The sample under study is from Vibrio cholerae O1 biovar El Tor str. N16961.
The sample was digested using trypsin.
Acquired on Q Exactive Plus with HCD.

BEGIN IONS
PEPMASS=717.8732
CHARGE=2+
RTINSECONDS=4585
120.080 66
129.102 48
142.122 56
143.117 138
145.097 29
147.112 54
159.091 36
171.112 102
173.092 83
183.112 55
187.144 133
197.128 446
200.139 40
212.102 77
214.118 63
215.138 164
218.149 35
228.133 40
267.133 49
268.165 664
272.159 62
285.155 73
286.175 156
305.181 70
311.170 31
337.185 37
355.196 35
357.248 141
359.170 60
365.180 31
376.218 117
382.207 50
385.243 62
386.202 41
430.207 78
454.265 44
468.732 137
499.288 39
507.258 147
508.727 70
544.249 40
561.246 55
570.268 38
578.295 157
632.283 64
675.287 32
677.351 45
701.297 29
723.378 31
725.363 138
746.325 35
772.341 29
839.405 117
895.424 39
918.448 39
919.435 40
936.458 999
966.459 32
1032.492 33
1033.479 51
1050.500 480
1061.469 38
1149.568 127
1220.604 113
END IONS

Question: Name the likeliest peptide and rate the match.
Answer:
* LTAVNPNFAMASAK	0.99

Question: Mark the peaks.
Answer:
147.112: y1
218.149: y2
305.181: y3
376.218: y4
507.258: y5
578.295: y6
725.363: y7
839.405: y8
936.458: y9
468.732: y9^2
1050.500: y10
1149.568: y11
1220.604: y12
215.138: b2
286.175: b3
385.243: b4
499.288: b5
129.102: y1-H2O
200.139: y2-H2O
918.448: y9-H2O
919.435: y9-NH3
1032.492: y10-H2O
1033.479: y10-NH3
197.128: b2-H2O
268.165: b3-H2O
187.144: a2
357.248: a4
143.117: int. AV-CO
145.097: int. TA-CO
171.112: int. AV
173.092: int. TA
212.102: int. NP
214.118: int. VN
272.159: int. TAV
285.155: int. AVN
311.170: int. VNP
359.170: int. PNF
382.207: int. AVNP
386.202: int. TAVN
430.207: int. PNFA
561.246: int. PNFAM
632.283: int. PNFAMA
120.080: imm(F)

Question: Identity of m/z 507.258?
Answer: The peak at m/z 507.258 belongs to y5, i.e. the last 5 residues (MASAK), charge 1+.

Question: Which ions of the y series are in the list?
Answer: y1, y2, y3, y4, y5, y6, y7, y8, y9, y10, y11 and y12.